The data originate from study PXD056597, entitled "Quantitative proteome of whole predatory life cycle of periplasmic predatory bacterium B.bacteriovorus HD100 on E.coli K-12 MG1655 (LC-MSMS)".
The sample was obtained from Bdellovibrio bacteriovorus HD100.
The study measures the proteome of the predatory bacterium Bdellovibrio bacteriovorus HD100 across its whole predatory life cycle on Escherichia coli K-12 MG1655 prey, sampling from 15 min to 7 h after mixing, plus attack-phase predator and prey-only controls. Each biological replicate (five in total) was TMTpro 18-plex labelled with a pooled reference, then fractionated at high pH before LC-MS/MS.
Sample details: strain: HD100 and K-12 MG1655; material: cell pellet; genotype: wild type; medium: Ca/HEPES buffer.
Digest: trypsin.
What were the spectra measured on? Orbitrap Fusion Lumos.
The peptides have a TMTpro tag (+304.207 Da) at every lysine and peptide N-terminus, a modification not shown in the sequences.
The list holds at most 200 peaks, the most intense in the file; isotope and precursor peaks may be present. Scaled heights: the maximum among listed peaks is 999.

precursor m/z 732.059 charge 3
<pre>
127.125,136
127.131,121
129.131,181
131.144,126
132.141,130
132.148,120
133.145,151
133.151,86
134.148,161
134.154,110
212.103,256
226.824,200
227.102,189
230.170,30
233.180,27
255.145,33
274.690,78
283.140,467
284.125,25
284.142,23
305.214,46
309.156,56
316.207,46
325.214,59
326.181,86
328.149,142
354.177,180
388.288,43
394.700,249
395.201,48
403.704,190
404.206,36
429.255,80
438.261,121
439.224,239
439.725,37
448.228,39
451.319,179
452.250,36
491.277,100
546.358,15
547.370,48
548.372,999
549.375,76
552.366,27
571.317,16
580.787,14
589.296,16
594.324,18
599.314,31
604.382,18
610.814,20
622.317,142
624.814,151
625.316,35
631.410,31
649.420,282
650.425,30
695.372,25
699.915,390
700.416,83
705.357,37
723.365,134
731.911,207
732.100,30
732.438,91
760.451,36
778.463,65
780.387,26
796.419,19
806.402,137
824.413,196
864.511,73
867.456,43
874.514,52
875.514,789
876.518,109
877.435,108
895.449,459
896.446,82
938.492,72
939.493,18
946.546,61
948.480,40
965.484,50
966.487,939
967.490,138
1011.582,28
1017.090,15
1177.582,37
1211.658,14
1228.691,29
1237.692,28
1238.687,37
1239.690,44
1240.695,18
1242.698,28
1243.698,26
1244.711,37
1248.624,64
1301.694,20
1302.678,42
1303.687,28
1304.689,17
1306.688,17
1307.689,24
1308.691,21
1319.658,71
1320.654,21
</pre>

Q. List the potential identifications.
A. GEMTTAAPNAAPETPK (99%)

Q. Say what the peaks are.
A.
127.125  tag reporter
127.131  tag reporter
129.131  tag reporter
131.144  tag reporter
132.141  tag reporter
132.148  tag reporter
133.145  tag reporter
133.151  tag reporter
134.148  tag reporter
134.154  tag reporter
212.103  internal PN
227.102  internal PE
274.690  y2++
283.140  internal APN
284.142  internal APN isotope
305.214  cleaved tag
316.207  y3-H2O++
325.214  y3++
328.149  internal PET
354.177  internal AAPN
429.255  y5-H2O++
438.261  y5++
451.319  y1
491.277  b2
548.372  y2
549.375  y2 isotope
594.324  a3
622.317  b3
631.410  y3-H2O
649.420  y3
650.425  y3 isotope
695.372  a4
705.357  b4-H2O
723.365  b4
760.451  y4-H2O
778.463  y4
796.419  a5
806.402  b5-H2O
824.413  b5
867.456  a6
875.514  y5
876.518  y5 isotope
877.435  b6-H2O
895.449  b6
896.446  b6 isotope
938.492  a7
939.493  a7 isotope
946.546  y6
948.480  b7-H2O
966.487  b7
967.490  b7 isotope
1177.582  b9
1211.658  y9-NH3
1228.691  y9
1248.624  b10
1319.658  b11
1320.654  b11 isotope